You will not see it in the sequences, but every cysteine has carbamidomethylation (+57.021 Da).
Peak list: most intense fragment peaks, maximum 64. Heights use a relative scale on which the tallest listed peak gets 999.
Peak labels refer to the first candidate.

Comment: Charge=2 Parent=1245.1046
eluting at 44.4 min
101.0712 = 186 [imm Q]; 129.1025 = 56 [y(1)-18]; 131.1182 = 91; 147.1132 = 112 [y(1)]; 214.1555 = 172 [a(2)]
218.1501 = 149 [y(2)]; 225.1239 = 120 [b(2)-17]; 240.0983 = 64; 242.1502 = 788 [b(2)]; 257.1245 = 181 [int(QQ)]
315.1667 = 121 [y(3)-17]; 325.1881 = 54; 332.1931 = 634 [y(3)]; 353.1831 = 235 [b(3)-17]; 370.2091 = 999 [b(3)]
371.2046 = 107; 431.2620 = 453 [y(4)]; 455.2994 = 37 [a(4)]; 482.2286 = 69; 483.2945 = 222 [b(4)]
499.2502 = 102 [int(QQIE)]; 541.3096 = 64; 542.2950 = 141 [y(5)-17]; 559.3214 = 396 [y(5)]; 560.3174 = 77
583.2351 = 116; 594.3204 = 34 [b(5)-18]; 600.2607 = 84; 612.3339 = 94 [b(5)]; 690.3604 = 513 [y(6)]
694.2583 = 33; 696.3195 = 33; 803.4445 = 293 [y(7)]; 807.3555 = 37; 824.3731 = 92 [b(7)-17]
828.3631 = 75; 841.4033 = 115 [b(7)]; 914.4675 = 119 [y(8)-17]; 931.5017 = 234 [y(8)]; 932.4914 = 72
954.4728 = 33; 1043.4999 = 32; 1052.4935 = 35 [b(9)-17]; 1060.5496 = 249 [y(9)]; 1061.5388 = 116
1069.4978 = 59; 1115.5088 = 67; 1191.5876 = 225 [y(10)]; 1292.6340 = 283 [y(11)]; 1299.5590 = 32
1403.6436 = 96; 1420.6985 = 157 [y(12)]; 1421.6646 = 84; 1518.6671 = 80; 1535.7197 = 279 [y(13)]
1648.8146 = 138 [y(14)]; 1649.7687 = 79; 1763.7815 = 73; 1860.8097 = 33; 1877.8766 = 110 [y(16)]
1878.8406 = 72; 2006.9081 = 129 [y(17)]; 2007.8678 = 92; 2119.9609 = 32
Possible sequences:
  IQQIENDLDQTMEQLMQVNAK 99%
Elemental formula: C103H173N29O38S2 | Calculated mass: 2488.1938 Da | Matched intensity: 81% | Cleavages seen: 18 of 20 | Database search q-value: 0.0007 | Neutral mass: 2488.195 Da

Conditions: The sample was obtained from Periplaneta americana. Experimental condition: material: brain tissue; treatment: commercial pesticide (Laxman Rekha). Protein digestion was performed with trypsin. Instrument: Q Exactive, HCD.